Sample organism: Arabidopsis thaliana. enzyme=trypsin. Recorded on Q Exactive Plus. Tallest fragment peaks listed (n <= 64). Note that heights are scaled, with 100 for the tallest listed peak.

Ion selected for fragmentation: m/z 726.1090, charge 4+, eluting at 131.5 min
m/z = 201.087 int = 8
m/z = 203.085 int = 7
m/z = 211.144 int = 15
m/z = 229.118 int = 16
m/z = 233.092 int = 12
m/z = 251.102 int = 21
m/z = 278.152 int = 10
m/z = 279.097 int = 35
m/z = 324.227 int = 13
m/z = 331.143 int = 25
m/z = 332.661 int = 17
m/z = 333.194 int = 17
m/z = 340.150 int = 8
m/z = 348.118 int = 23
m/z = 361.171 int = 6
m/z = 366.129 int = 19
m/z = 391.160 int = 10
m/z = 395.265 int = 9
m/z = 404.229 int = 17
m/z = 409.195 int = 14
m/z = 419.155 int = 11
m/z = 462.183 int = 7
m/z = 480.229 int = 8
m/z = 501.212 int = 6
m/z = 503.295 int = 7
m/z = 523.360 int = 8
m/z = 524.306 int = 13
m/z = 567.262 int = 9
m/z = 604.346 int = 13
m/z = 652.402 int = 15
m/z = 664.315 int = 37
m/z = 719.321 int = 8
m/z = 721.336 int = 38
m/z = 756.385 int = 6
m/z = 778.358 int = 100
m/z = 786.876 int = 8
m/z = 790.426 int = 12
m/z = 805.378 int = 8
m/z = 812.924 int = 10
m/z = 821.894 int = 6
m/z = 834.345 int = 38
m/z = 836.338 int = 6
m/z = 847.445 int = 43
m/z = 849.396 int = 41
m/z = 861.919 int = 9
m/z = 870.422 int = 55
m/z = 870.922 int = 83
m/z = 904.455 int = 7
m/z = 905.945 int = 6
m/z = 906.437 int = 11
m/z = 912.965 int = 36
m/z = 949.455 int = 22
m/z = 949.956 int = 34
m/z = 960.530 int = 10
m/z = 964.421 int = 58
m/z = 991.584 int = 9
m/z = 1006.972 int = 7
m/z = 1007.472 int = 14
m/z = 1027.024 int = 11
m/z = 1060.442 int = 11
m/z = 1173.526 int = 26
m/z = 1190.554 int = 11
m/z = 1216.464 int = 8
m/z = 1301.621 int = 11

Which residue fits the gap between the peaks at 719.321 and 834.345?
The distance between the peaks is 115.024, which fits the residue mass of aspartate (D), 115.027.

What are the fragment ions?
ion	m/z
y2	278.152
y3	409.195
y4	480.229
y5	567.262
y6	664.315
y6^2+	332.661
y7	721.336
y7^2+	361.171
y8	778.358
y9	849.396
y10	964.421
b2	203.085
b3	331.143
b4	462.183
b6	719.321
b7	834.345
b9	1060.442
b10	1173.526
b11	1301.621
b13^2+	756.385
b14^2+	812.924
b16^2+	912.965
b18^2+	1027.024
b16-17^2+	904.455
internal AE	201.087
internal PI	211.144
internal ID	229.118
internal PIL	324.227
internal PILA	395.265
internal PILAE	524.306

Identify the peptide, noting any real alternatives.
1. MAQMKEDPELKPILAEIDAGGPSAMMK (prob. 99%)

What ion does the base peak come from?
At m/z 778.358: y8, corresponding to the last 8 residues (GGPSAMMK), charge 1+.

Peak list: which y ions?
y2, y3, y4, y5, y6, y7, y8, y9 and y10.

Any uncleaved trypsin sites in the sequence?
1, namely after K5.